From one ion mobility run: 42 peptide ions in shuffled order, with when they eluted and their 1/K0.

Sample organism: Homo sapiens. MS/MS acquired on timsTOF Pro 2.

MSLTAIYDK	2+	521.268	60.2	0.897
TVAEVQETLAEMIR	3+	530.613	87.0	0.838
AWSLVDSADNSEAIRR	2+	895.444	59.0	1.161
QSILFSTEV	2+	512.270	79.7	0.858
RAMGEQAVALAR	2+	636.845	37.5	1.005
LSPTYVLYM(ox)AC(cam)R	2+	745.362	67.1	1.032
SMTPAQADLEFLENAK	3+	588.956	81.5	0.910
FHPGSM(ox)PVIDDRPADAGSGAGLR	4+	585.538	50.5	0.901
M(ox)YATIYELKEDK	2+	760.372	51.0	1.097
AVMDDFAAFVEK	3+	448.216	82.9	0.795
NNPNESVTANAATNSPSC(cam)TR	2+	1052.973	35.2	1.170
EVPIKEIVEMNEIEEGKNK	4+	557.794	66.8	0.871
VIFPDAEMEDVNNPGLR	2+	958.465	76.6	1.154
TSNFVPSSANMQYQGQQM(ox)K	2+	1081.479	53.6	1.212
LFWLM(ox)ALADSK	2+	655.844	91.0	0.959
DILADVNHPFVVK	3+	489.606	73.5	0.848
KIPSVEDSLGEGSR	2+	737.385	48.0	1.023
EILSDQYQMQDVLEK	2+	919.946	73.3	1.146
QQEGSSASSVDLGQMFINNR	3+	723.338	73.7	1.008
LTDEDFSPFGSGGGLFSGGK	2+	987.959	86.2	1.175
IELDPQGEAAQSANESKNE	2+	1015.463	50.7	1.193
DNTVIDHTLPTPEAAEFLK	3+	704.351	81.4	0.922
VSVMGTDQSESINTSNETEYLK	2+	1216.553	66.3	1.309
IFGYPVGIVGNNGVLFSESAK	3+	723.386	93.0	0.972
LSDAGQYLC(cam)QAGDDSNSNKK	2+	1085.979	43.7	1.239
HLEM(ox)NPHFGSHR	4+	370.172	14.0	0.724
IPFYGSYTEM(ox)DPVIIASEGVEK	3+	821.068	86.6	1.068
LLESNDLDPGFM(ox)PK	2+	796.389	65.8	1.063
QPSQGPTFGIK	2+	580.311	47.1	0.921
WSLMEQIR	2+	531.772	69.7	0.869
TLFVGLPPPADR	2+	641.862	72.8	0.978
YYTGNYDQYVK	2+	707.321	52.9	1.022
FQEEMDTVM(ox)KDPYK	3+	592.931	47.4	0.850
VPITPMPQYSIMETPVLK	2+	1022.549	88.6	1.226
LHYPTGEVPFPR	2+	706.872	60.5	1.016
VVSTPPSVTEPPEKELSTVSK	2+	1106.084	58.3	1.265
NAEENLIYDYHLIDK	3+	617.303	73.3	0.890
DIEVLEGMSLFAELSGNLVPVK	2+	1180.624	107.5	1.418
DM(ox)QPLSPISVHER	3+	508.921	49.6	0.861
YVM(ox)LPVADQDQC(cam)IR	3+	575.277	62.2	0.899
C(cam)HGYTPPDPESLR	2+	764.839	46.5	1.034
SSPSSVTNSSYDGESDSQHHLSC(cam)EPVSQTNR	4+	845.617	41.2	1.020